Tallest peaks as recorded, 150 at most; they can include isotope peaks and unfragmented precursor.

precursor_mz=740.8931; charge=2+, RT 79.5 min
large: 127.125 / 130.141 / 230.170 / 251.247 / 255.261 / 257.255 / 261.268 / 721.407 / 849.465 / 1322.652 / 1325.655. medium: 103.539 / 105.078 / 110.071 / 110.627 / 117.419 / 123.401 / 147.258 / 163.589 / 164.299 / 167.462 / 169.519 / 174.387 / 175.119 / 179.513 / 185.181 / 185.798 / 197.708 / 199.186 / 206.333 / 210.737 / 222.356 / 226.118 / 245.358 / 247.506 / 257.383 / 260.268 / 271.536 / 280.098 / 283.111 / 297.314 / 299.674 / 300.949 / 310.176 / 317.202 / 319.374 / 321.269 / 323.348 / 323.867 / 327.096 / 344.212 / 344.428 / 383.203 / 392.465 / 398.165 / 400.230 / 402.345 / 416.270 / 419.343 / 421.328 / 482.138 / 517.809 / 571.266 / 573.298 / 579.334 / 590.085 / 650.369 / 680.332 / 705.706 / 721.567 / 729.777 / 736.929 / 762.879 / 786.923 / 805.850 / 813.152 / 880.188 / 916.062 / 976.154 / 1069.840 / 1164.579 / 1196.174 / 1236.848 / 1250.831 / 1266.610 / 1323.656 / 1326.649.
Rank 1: (tmt)-SVYAAQMTPQR, 99%
Modifications: a TMT 6/10/11-plex tag on the N-terminus; Molecular formula: C61[13C]4H106N17[15N]O19S; Monoisotopic mass: 1479.7707 Da; Precursor mass error: +0.6 ppm; Bond coverage: 8 of 10; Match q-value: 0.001; Residues the ladder does not order: M7-T8, P9-Q10
Labelled peaks: 175.119 is y1, 400.230 is y3, 1164.579 is y10, 317.202 is b1, 416.270 is b2, 579.334 is b3, 650.369 is b4, 721.407 is b5, 849.465 is b6, 383.203 is y3-NH3, 230.170 is whole tag, 127.125 is tag reporter, 130.141 is tag reporter

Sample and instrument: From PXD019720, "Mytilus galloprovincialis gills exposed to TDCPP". This one is from Mytilus galloprovincialis. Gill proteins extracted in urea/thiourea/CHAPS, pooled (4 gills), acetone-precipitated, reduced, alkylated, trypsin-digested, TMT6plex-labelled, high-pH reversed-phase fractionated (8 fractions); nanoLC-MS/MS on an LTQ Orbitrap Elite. Experimental condition: run type: fraction series; material: gills; mixed conditions: control, solvent control (acetone) and TDCPP 10 µg/L at 7 and 28 days; extract: high pH reversed-phase peptide fraction; fraction: fraction 5. Digestion of the proteins employed trypsin. Analysis was carried out on LTQ Orbitrap Elite.